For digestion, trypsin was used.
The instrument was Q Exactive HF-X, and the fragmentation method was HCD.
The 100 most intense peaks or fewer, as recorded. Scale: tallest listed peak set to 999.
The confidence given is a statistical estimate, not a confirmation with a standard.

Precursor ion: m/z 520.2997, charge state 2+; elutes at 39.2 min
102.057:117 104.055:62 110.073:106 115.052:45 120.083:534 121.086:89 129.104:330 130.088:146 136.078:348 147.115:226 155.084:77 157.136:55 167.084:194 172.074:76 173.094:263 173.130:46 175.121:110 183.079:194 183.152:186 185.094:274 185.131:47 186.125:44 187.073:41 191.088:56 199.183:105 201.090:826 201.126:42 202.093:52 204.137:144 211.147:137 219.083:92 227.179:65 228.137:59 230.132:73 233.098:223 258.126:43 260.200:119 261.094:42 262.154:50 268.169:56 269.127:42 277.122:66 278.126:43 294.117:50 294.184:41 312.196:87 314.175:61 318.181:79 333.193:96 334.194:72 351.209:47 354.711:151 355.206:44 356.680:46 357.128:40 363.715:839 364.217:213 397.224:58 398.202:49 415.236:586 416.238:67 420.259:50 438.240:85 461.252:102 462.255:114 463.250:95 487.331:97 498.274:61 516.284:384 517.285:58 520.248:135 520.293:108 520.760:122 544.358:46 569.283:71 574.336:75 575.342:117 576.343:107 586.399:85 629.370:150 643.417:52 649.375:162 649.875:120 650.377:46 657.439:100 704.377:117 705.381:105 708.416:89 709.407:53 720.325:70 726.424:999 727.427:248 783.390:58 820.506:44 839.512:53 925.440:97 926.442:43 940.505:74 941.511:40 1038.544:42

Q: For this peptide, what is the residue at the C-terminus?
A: It is lysine (K).

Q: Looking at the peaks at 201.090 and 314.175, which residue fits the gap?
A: Subtraction gives 113.085, which matches the residue mass of leucine or isoleucine (L/I) (113.084).

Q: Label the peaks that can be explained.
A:
* 147.115 = y1
* 204.137 = y2
* 318.181 = y3
* 415.236 = y4
* 516.284 = y5
* 629.370 = y6
* 726.424 = y7
* 363.715 = y7^2
* 839.512 = y8
* 420.259 = y8^2
* 201.090 = b2
* 314.175 = b3
* 129.104 = y1-H2O
* 130.088 = y1-NH3
* 186.125 = y2-H2O
* 397.224 = y4-H2O
* 498.274 = y5-H2O
* 708.416 = y7-H2O
* 354.711 = y7-H2O^2
* 355.206 = y7-NH3^2
* 183.079 = b2-H2O
* 102.057 = a1
* 173.094 = a2
* 157.136 = internal-AL-CO
* 172.074 = internal-NG
* 183.152 = internal-LP-CO
* 185.131 = internal-AL
* 211.147 = internal-LP
* 269.127 = internal-PNG
* 294.184 = internal-PLT-H2O
* 312.196 = internal-PLT
* 202.093 = b2+i
* 364.217 = y7^2+i
* 416.238 = y4+i
* 517.285 = y5+i
* 727.427 = y7+i

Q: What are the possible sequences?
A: EALPLTPNGK
Confidence: high, 99%